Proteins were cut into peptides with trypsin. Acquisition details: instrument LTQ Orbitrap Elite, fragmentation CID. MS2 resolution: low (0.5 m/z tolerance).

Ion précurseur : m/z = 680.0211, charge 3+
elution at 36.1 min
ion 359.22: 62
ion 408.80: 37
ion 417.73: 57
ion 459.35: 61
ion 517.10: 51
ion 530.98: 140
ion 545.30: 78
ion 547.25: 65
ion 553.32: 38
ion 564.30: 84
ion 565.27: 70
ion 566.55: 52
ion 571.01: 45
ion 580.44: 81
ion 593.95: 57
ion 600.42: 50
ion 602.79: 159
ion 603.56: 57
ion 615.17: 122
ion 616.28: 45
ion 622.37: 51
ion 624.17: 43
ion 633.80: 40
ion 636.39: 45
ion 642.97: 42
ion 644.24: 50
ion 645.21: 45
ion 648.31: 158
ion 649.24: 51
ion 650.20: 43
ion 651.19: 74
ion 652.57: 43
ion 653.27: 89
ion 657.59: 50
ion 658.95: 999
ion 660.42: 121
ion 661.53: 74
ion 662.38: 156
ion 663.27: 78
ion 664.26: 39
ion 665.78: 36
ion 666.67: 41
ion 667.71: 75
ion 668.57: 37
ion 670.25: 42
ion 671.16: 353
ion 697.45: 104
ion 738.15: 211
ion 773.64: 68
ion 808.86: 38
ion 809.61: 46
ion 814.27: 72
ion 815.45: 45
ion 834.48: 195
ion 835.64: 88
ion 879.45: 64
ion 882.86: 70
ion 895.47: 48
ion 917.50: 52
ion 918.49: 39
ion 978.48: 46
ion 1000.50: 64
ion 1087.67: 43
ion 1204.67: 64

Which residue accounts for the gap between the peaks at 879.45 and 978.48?
Gap: 99.03 | Match: valine (V) | Residue mass: 99.07

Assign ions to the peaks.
{"564.30": "y5+", "879.45": "y8+", "978.48": "y9+", "1204.67": "y11+", "602.79": "y11++", "671.16": "y12++", "697.45": "b7+", "834.48": "b8+", "530.98": "b10++", "580.44": "b11++", "738.15": "b14++", "662.38": "y6-NH3+ or y12-H2O++", "835.64": "b8+ isotope"}

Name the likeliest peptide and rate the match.
RVPAATTHPEVSIDAAM[Oxidation]QK [99%]

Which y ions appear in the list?
y5, y8, y9, y11 and y12.

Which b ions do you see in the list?
b7, b8, b10, b11 and b14.

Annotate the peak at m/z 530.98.
m/z 530.98 corresponds to b10++, i.e. the first 10 residues (RVPAATTHPE), charge 2+.